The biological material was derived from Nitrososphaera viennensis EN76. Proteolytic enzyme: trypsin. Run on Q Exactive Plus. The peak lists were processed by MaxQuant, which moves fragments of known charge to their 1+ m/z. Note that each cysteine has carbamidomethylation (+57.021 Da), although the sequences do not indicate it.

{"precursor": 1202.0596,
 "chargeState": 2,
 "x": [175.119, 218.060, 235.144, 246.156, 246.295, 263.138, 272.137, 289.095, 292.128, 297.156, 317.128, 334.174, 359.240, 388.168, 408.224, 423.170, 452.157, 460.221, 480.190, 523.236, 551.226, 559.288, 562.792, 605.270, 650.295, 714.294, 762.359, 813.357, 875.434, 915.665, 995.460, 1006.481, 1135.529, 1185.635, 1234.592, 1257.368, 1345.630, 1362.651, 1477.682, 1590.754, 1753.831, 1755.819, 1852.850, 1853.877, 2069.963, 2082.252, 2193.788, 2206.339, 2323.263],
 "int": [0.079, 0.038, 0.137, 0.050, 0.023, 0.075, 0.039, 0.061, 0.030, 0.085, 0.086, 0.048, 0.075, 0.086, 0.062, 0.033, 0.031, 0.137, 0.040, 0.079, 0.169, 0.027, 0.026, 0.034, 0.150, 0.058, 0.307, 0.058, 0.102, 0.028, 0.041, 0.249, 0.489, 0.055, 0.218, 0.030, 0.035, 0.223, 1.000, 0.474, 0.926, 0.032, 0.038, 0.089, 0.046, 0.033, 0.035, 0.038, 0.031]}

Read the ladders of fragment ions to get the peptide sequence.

The uncharged mass of the precursor at m/z 1202.0596 (2+) is 2402.105 Da.

y series (read from the C-terminus; start 19.018, water plus a proton):
y1 175.119: +156.101 = R
y2 246.156: +71.037 = A
y3 359.240: +113.084 = L/I
y? 762.359: +403.119 = an unresolved gap
y? 875.434: +113.075 = L/I
y? 1006.481: +131.047 = M
y? 1135.529: +129.048 = E
y? 1234.592: +99.063 = V
y? 1362.651: +128.059 = Q
y? 1477.682: +115.031 = D
y? 1590.754: +113.072 = L/I
y? 1753.831: +163.077 = Y
y? 2069.963: +316.132 = possibly C(+57.02) + R (order not shown)
Delta (MH+ - last y): 333.15 = possibly F + W (order not shown)

Starting from a proton (1.007), the b series reads from the N-terminus:
b2 263.138: +262.131 = possibly V + Y (order not shown)
b3 334.174: +71.036 = A
b5 551.226: +217.052 = possibly C(+57.02) + G (order not shown)
b6 650.295: +99.069 = V
b7 813.357: +163.062 = Y

So far the sequence reads [262.131 Da]A[217.052 Da]VYLDQVEML[403.119 Da]LAR, with masses in place of the unread parts. L is written for L/I.

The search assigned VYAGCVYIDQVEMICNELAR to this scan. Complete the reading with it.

The gap of 262.131 is VY, calculated 262.132.
The gap of 217.052 is GC[Carbamidomethyl], calculated 217.052.
The gap of 403.119 is C[Carbamidomethyl]NE, calculated 403.116.
Total: 2402.107 Da calculated, 2402.105 Da from the precursor.

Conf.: 0.99
Explained peaks: {"175.12": "y1", "218.06": "int(GC)", "235.14": "a2", "246.16": "y2", "263.14": "b2", "289.10": "int(AGC)", "292.13": "int(YAG)", "317.13": "int(GCV)", "334.17": "b3", "359.24": "y3", "423.17": "int(CVY)", "452.16": "int(YAGC)", "480.19": "int(GCVY)", "523.24": "a5", "551.23": "b5", "650.30": "b6", "762.36": "y6", "813.36": "b7", "875.43": "y7", "1006.48": "y8", "1135.53": "y9", "1234.59": "y10", "1345.63": "y11-NH3", "1362.65": "y11", "1477.68": "y12", "1590.75": "y13", "1753.83": "y14", "2069.96": "y17"}